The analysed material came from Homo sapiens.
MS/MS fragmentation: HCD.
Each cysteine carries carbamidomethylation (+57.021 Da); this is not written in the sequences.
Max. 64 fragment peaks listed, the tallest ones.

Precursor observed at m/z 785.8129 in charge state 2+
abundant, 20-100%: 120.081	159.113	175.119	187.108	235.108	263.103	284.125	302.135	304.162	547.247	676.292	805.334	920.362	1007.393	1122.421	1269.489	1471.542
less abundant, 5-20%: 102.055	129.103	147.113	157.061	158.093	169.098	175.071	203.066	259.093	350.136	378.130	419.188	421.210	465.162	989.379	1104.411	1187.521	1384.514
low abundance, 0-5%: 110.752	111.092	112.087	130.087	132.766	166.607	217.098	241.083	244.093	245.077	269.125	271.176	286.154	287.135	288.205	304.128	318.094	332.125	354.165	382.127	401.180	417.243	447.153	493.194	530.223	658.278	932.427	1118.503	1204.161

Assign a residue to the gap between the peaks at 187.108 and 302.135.
Gap 115.027: aspartate (D), residue mass 115.027.

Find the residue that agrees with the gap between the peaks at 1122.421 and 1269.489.
The spacing comes out at 147.068. That corresponds to phenylalanine (F), residue mass 147.068.

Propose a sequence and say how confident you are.
* VSDFDSDEEQDER, 99%

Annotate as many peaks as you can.
175.119: y1 | 304.162: y2 | 419.188: y3 | 547.247: y4 | 676.292: y5 | 805.334: y6 | 920.362: y7 | 1007.393: y8 | 1122.421: y9 | 1269.489: y10 | 1384.514: y11 | 1471.542: y12 | 187.108: b2 | 302.135: b3 | 158.093: y1-NH3 | 286.154: y2-H2O | 287.135: y2-NH3 | 401.180: y3-H2O | 530.223: y4-NH3 | 658.278: y5-H2O | 989.379: y8-H2O | 1104.411: y9-H2O | 169.098: b2-H2O | 284.125: b3-H2O | 159.113: a2 | 175.071: internal SD-CO | 203.066: internal SD | 235.108: internal DF-CO | 241.083: internal EE-H2O | 244.093: internal QD | 245.077: internal DE | 259.093: internal EE | 263.103: internal DF | 318.094: internal DSD | 332.125: internal SDF-H2O | 350.136: internal SDF | 378.130: internal DFD | 465.162: internal SDFD | 102.055: immonium E | 112.087: immonium R-NH3 | 120.081: immonium F

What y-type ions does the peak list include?
y1, y2, y3, y4, y5, y6, y7, y8, y9, y10, y11 and y12.

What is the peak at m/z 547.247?
Assignment for m/z 547.247: y4, i.e. the last 4 residues (QDER), charge 1+.

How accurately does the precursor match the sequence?
Theoretical m/z 785.8106; mass error +2.9 ppm.